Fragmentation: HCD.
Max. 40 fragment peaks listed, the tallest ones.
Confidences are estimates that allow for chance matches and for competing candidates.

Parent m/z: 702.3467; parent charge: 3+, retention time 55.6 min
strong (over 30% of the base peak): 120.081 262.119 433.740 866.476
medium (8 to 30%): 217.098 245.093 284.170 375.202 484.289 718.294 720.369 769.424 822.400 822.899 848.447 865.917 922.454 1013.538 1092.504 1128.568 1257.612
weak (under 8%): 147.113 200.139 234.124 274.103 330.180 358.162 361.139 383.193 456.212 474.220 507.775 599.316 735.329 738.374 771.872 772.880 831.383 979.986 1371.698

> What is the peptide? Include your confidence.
{"FNISTGDLEDFPGLDSLHK": "99%"}

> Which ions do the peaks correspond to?
120.081 is immonium F, 147.113 is y1, 234.124 is a2, 245.093 is b2-NH3, 262.119 is b2, 274.103 is int(TGD), 284.170 is y2, 358.162 is int(DLE), 361.139 is int(STGD), 375.202 is b3, 383.193 is int(PGLD), 433.740 is y8++, 484.289 is y4, 599.316 is y5, 735.329 is b7, 769.424 is y7, 771.872 is y14++, 822.400 is y15++, 822.899 is y15++ M+1, 831.383 is b8-NH3, 865.917 is y16++, 866.476 is y8, 922.454 is y17++, 1013.538 is y9, 1128.568 is y10, 1257.612 is y11

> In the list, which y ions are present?
y1, y2, y4, y5, y7, y8, y9, y10, y11, y14, y15, y16 and y17.

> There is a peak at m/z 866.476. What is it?
It is y8 at m/z 866.476: the last 8 residues (PGLDSLHK), charge 1+.

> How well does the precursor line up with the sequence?
From the calculated m/z, 702.3444, an error of +3.3 ppm follows.